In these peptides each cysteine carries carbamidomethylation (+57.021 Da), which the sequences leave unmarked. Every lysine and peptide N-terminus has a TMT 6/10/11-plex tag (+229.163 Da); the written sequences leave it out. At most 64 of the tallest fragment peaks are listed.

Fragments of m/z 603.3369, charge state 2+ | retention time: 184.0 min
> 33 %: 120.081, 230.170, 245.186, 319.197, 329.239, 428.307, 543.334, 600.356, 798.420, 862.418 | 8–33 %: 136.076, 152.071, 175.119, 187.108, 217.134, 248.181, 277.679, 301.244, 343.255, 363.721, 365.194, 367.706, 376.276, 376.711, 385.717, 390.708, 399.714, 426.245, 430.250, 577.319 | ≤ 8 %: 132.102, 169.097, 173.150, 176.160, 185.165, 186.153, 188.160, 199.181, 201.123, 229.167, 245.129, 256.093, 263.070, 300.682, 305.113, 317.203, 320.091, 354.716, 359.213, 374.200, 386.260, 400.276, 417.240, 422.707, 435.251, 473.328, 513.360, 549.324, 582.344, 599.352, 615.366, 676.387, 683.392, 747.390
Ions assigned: y1 = 132.10, y2 = 245.19, b1 = 329.24, b2 = 428.31, b3 = 543.33, b4 = 600.36, b5 = 747.39, b6 = 862.42, b4-H2O = 582.34, b5-CH4SO = 683.39, b6-CH4SO = 798.42, a1 = 301.24, int DGM(ox) = 320.09, cleaved tag = 230.17
Top hit: VVDGM(ox)DVLL
How sure: 99%
Other candidates: none
Modifications: oxidation on M5; Molecular formula: C50[13C]4H93N10[15N]O17S; Error: +1.4 ppm; Explained intensity: 47%; Bond coverage: 8 of 8; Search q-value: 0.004; Measured neutral mass: 1204.659 Da; Cleavage: one end was not made by the enzyme; Order not shown by the fragments: none

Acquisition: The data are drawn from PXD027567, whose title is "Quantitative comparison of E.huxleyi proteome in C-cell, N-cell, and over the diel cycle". Species of origin: Emiliania huxleyi. The enzyme used for digestion was trypsin. The measurements used Q Exactive HF as the mass spectrometer and HCD for fragmentation.